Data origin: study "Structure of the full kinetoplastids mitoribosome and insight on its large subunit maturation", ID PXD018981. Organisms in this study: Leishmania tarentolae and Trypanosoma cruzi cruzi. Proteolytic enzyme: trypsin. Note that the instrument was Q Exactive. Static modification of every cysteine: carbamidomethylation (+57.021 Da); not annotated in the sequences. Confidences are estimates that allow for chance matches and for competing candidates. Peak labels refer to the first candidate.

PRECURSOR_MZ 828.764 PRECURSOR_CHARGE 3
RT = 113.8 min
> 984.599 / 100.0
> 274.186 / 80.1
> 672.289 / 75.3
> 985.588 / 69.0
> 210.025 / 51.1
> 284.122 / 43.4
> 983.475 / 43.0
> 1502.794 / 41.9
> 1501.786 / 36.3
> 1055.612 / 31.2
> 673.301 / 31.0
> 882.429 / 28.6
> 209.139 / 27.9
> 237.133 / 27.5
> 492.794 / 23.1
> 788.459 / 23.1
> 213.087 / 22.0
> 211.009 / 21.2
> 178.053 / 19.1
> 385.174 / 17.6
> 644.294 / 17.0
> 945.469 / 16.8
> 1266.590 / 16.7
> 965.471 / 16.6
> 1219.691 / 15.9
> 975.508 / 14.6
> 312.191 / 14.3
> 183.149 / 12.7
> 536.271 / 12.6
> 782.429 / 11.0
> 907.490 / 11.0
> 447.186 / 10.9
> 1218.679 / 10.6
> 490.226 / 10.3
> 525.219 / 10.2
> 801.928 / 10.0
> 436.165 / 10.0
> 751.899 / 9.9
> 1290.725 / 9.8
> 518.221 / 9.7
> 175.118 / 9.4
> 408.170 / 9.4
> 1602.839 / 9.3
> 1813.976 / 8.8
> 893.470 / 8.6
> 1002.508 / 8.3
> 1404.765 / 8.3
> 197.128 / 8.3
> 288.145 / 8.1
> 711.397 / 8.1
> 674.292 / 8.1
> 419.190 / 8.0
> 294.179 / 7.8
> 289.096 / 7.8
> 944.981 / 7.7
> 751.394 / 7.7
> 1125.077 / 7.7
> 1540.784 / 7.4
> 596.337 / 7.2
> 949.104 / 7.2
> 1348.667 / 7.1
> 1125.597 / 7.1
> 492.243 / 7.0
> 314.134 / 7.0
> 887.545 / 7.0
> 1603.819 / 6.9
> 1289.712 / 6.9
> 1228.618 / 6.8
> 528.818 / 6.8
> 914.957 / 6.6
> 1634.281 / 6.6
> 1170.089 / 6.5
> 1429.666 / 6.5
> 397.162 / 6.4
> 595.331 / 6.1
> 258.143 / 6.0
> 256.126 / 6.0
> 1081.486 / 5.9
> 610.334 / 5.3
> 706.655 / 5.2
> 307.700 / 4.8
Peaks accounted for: 175.118 is y1, 197.128 is internal PV, 209.139 is a2, 213.087 is internal PD, 237.133 is b2, 258.143 is internal VGT, 274.186 is y2, 284.122 is internal PDA, 289.096 is internal CAG, 294.179 is internal PIT-H2O, 312.191 is internal PIT, 314.134 is internal TPD, 385.174 is b7²⁺, 397.162 is b3, 436.165 is internal CAGF, 447.186 is internal PDAY, 492.243 is b9²⁺, 492.794 is y9²⁺, 518.221 is internal PDAYA, 525.219 is b5, 644.294 is a6, 672.289 is b6, 751.394 is y14²⁺, 751.899 is y14²⁺+i, 788.459 is y7, 801.928 is y15²⁺, 882.429 is b8, 887.545 is y8, 965.471 is b9-H2O, 983.475 is b9, 984.599 is y9, 1055.612 is y10, 1218.679 is y11, 1219.691 is y11+i, 1266.590 is b12, 1289.712 is y12, 1290.725 is y12+i, 1404.765 is y13, 1429.666 is b13, 1501.786 is y14, 1502.794 is y14+i, 1602.839 is y15
Proposed peptide: HVCAGFPITPDAYAPVGTKLDVR 99%
Mods: only the fixed ones | Share of listed intensity explained: 65% | Cleavages seen: 16 of 22 | Precursor neutral mass: 2483.270 Da | Residues the ladder does not order: H1-V2, A4-G5, G17-D21